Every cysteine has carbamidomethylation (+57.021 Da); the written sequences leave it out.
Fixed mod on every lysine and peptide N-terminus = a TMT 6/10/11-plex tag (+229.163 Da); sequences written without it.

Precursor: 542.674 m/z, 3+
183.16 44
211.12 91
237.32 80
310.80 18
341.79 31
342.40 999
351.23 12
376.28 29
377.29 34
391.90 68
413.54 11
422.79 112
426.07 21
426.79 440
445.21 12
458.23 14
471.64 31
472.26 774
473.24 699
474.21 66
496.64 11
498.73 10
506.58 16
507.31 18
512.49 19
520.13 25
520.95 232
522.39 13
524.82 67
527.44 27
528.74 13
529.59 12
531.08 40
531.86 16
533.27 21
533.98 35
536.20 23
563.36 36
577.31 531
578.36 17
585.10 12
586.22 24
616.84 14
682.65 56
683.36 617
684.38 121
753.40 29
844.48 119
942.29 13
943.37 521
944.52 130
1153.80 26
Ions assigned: y1+ +K 376.28 | y2+ +P 473.24 | y2++ 237.32 | y4+ +PL 683.36 | y4++ 342.40 | y5++ +V 391.90 | y6++ +C 471.64 | b5+ 844.48 | b5++ 422.79 | b6+ +V 943.37 | b7++ +P 520.95 | b8++ +L 577.31 | y2+ isotope 474.21 | b6+ isotope 944.52
Proposed peptide: LLEVCVPLPK, almost certain, 99%
Modified residues: only the fixed ones
Matched intensity: 66%
Bond coverage: 6 of 9
From protein: 1-phosphatidylinositol 3-phosphate 5-kinase (Pikfyve, Q9Z1T6)
Position in protein: 1386-1395
Organism: Mus musculus
Neutral mass: 1625.000 Da

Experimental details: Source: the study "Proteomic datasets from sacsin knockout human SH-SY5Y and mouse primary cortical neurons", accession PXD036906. This one is from Mus musculus. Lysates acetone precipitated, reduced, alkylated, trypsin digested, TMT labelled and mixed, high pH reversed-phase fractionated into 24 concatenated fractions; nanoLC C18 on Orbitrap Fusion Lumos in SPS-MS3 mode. The proteins underwent trypsin digestion. Ion dissociation was performed by CID. Fragments were measured at unit resolution, so match them within 0.5 m/z.